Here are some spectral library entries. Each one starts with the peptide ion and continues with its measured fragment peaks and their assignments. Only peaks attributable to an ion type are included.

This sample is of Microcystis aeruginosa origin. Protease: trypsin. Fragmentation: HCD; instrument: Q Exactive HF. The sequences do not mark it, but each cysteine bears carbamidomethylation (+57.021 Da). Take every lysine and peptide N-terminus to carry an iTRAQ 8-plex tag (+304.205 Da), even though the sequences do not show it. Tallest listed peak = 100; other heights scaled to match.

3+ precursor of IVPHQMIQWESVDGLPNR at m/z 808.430
- 101.071 (22) [immonium Q]
- 102.055 (5) [immonium E]
- 110.071 (32) [immonium H]
- 159.091 (7) [immonium W]
- 175.118 (22) [y1]
- 184.108 (5) [PN-CO internal]
- 207.123 (14) [PH-CO internal]
- 212.102 (5) [PN internal]
- 235.118 (19) [PH internal]
- 242.149 (5) [IQ internal]
- 260.106 (6) [QM internal]
- 266.124 (8) [HQ internal]
- 272.133 (5) [y2-NH3]
- 363.176 (15) [PHQ internal]
- 369.186 (23) [y3-NH3]
- 376.240 (36) [b4++]
- 386.214 (20) [y3]
- 390.296 (11) [a1]
- 418.292 (59) [b1]
- 440.268 (100) [b5++]
- 489.375 (6) [a2]
- 494.215 (6) [PHQM internal]
- 505.789 (26) [b6++]
- 517.360 (76) [b2]
- 556.319 (68) [y5]
- 562.331 (8) [b7++]
- 614.417 (6) [b3]
- 626.361 (6) [b8++]
- 671.343 (8) [y6]
- 751.475 (19) [b4]
- 770.416 (7) [y7]
- 857.446 (18) [y8]
- 968.475 (5) [y9-H2O]
- 986.490 (14) [y9]
- 1172.564 (15) [y10]
- 1283.595 (5) [y11-NH3]
- 1300.626 (9) [y11]
Probability correct: 0.99